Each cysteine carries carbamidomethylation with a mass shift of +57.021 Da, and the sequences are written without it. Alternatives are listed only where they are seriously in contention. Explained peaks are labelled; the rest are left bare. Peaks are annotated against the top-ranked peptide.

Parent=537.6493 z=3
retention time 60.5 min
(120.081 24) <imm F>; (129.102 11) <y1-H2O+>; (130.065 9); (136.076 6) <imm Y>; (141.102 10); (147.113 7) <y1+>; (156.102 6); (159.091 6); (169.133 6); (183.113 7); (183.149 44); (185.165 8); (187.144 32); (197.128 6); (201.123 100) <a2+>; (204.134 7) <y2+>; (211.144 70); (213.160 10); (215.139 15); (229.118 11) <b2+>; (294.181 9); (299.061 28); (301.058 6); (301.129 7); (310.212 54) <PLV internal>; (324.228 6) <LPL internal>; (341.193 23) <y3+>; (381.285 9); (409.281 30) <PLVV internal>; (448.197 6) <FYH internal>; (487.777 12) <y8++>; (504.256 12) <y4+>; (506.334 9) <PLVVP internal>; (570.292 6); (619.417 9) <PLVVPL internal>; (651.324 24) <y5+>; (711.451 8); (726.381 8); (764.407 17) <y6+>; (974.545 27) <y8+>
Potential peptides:
  DLPLVVPLLFYHGK (99%)
PTMs: none; Molecular formula: C80H123N17O18; Calculated mass: 1609.9232 Da; Precursor mass error: +1.8 ppm; Matched intensity: 56%; Backbone bonds with an ion: 8 of 13; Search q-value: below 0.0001; Organism: Aliivibrio salmonicida; Observed mass: 1609.926 Da; Stretches of unproven order: D1-L2, P3-V6, P7-L8

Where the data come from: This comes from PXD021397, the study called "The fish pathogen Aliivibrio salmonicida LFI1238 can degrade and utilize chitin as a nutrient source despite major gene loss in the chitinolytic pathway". Organism of origin: Aliivibrio salmonicida LFI1238. Cultures in minimal medium with 1% beta-chitin harvested at mid-exponential phase; supernatant, pellet and chitin-bound fractions; BugBuster lysis, TCA precipitation, short SDS-gel cleanup, in-gel trypsin digestion, C18 ZipTip; label-free LC-MS/MS on Q Exactive. Digestion enzyme: trypsin. Data were collected with HCD fragmentation on Q Exactive.